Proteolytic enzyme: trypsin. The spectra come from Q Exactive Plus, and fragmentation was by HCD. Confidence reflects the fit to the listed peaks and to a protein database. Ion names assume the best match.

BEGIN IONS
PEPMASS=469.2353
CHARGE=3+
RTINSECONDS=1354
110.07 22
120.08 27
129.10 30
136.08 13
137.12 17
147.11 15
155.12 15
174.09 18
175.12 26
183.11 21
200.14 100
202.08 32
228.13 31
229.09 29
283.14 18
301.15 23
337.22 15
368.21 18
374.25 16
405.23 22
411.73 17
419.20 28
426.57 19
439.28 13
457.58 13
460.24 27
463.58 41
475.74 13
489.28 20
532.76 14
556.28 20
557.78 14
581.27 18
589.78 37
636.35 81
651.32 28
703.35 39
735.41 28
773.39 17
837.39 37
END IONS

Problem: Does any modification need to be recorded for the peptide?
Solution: Yes - oxidation on M9.

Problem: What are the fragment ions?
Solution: a2 (200.14); prec^2 (703.35); y7 (837.39); y10^2 (589.78); b2 (228.13); y7^2 (419.20); y1 (175.12); y10-NH3^2 (581.27); y7-CH4SO (773.39); y3 (374.25); y10-CH4SO^2 (557.78); y9^2 (532.76); y8^2 (475.74)

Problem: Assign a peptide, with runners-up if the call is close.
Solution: NLNNISNDM[Oxidation]AKR
Confidence in the match: 98%
Probably co-isolated: NSVFDAKR [z=2] - b2 (202.08); b3 (301.15); y4 (489.28); y5 (636.35); y6 (735.41)